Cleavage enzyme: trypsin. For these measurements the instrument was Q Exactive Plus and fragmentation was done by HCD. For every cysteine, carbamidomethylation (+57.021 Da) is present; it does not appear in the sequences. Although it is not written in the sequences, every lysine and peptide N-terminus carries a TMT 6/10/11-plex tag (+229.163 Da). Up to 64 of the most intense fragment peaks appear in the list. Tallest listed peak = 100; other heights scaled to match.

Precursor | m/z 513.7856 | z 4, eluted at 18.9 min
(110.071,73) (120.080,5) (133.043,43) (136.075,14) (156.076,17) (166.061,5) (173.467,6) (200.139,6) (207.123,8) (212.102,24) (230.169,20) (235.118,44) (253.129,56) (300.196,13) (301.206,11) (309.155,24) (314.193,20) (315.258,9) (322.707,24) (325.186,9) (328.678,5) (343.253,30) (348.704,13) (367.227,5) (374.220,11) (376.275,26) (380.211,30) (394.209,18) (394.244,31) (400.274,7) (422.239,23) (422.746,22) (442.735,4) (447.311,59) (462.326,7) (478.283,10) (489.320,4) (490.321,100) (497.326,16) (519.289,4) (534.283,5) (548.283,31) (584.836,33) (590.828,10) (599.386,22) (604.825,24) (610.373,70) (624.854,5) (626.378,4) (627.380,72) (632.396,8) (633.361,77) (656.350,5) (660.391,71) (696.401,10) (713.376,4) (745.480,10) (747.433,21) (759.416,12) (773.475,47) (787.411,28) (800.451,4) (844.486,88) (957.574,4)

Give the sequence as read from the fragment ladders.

Charge 4+ and m/z 513.7856 put the neutral mass of the precursor at 2051.113 Da.

From a start of water plus a proton (19.018), the y ions read from the C-terminal end:
y1 376.275: +357.257 = K(+229.16)
y2 447.311: +71.036 = A
y3 610.373: +163.062 = Y
y4 747.433: +137.060 = H
y5 844.486: +97.053 = P
y6 957.574: +113.088 = L/I
Gap from the last y ion to MH+: 1094.55 = a gap that this step does not resolve

b ions, from the N-terminus, starting at a proton (1.007):
b1 343.253: +342.246 = L/I with the terminal +229.16
b2 490.321: +147.068 = F
b3 627.380: +137.059 = H
b4 787.411: +160.031 = C(+57.02)

b 787.411 plus y 957.574 differs from the neutral mass plus two protons by 308.14 = a gap that this step does not resolve

These steps get as far as LFHC[308.14]LPHYAK, leaving the gaps open. Leu and Ile weigh the same, so both are written L.

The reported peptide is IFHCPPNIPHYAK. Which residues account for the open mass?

308.14 = PPN (calculated 308.148)
Peptide mass: 2051.118 Da (calculated).

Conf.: high, 99%
Peaks accounted for:
ion	m/z
y1	376.28
y2	447.31
y3	610.37
y4	747.43
y4++	374.22
y5	844.49
y5++	422.75
y6	957.57
y8++	584.84
y9++	633.36
y10++	713.38
b1	343.25
b2	490.32
b3	627.38
b3++	314.19
b4	787.41
b4++	394.21
b5++	442.74
b7++	548.28
b8++	604.83
y9-NH3++	624.85
a1	315.26
a2	462.33
a3	599.39
a4	759.42
int PH-CO	207.12
int PN	212.10
int PH	235.12
int PPN	309.16
int PNI	325.19
int PPNI	422.24
int PPNIP	519.29
int PPNIPH	656.35
immonium H	110.07
immonium F	120.08
immonium C(cam)	133.04
immonium Y	136.08
cleaved tag	230.17